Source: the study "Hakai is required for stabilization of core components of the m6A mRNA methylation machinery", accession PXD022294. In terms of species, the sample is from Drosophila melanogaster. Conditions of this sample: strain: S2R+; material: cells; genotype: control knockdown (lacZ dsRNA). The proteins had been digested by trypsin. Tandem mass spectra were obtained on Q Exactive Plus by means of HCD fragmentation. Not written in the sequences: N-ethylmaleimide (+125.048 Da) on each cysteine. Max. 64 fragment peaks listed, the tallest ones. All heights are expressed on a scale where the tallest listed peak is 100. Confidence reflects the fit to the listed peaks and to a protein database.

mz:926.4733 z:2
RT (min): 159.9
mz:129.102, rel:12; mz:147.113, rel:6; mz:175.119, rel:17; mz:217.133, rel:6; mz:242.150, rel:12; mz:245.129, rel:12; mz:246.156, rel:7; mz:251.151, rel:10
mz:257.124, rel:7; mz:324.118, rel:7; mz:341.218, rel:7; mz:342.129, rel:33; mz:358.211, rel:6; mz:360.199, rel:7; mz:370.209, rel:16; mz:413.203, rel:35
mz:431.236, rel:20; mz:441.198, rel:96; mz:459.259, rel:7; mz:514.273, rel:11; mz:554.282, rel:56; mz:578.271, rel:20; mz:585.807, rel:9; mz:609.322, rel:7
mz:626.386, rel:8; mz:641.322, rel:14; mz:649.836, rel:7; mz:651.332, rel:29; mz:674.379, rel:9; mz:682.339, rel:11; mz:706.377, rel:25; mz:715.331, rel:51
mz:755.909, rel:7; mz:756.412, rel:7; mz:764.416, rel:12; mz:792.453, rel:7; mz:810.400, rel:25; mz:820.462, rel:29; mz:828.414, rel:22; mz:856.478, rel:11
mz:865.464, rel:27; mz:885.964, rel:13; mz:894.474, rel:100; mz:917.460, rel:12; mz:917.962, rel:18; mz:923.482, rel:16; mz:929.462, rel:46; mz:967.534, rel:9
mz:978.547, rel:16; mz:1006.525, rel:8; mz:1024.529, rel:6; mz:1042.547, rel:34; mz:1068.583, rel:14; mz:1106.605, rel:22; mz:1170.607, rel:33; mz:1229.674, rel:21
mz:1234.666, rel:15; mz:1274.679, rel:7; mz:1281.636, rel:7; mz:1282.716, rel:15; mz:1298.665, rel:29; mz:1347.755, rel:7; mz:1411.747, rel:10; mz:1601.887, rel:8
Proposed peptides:
  [Gln->pyro-Glu]-QTEVLQQLTIHM[Oxidation]ANAR (confidence 0.99)
Modified residues: cyclisation to pyroglutamate on the N-terminus and oxidation on M12; Molecular formula: C78H130N24O26S; Theoretical neutral mass: 1850.9309 Da; Precursor error: +0.6 ppm; From protein: Dynein heavy chain, cytoplasmic (Dhc64C, P37276); Location: 1839-1854; Taxon: Drosophila melanogaster; Stretches of unproven order: Q1-E3
Fragment annotation: 175.119 (y1), 246.156 (y2), 360.199 (y3), 431.236 (y4), 578.271 (y5), 715.331 (y6), 828.414 (y7), 929.462 (y8), 1042.547 (y9), 1170.607 (y10), 585.807 (y10²⁺), 1298.665 (y11), 649.836 (y11²⁺), 1411.747 (y12), 706.377 (y12²⁺), 755.909 (y13²⁺), 342.129 (b3), 441.198 (b4), 554.282 (b5), 682.339 (b6), 810.400 (b7), 923.482 (b8), 1024.529 (b9), 1274.679 (b11), 514.273 (y5-CH4SO), 651.332 (y6-CH4SO), 764.416 (y7-CH4SO), 865.464 (y8-CH4SO), 978.547 (y9-CH4SO), 1106.605 (y10-CH4SO), 1234.666 (y11-CH4SO), 1281.636 (y11-NH3), 641.322 (y11-NH3²⁺), 1347.755 (y12-CH4SO), 674.379 (y12-CH4SO²⁺), 324.118 (b3-H2O), 1006.525 (b9-H2O), 413.203 (a4), 894.474 (parent-CH4SO²⁺), 917.460 (parent-H2O²⁺), 917.962 (parent-NH3²⁺), 242.150 (int(LQ)), 251.151 (int(IH)), 257.124 (int(QQ)), 341.218 (int(VLQ)), 370.209 (int(LQQ)), 756.412 (y13²⁺ isotope)